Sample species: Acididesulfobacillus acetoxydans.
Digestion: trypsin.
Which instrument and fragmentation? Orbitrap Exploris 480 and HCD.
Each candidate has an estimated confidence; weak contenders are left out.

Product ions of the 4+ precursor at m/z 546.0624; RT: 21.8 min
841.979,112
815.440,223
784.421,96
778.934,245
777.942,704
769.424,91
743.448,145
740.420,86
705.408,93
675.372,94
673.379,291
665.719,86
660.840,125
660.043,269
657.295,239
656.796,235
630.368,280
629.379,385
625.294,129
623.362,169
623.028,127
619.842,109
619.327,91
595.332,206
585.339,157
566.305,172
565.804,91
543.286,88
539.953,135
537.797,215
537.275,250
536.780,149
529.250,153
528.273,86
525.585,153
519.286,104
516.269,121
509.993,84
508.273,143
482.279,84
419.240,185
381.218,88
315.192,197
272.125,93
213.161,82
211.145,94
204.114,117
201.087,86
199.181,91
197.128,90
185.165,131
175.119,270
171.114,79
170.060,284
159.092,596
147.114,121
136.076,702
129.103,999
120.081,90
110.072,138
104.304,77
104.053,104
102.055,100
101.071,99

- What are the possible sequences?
  1. WQALKPGTKVEKGEPLFPR (0.99)

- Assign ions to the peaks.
  777.942 y(14)(2+), 159.092 imm. W, 629.379 y(5), 175.119 y(1), 815.440 y(7), 315.192 y(5)(2+), 419.240 y(3), 623.362 y(17)(3+) iso1, 623.028 y(17)(3+), 841.979 y(15)(2+), 619.842 b(11)(2+), 102.055 imm. E, 101.071 imm. Q, 675.372 b(12)-NH3(2+), 769.424 y(14)-NH3(2+), 120.081 imm. F, 665.719 y(18)(3+), 528.273 y(9)-NH3(2+), 740.420 y(6)-H2O

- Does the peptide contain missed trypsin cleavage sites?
  Missed cleavages: 2; C-terminal to K9 and K12.

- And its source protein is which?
  Methionine--tRNA ligase (metG, A0A8S0WVU4), residues 519 to 537.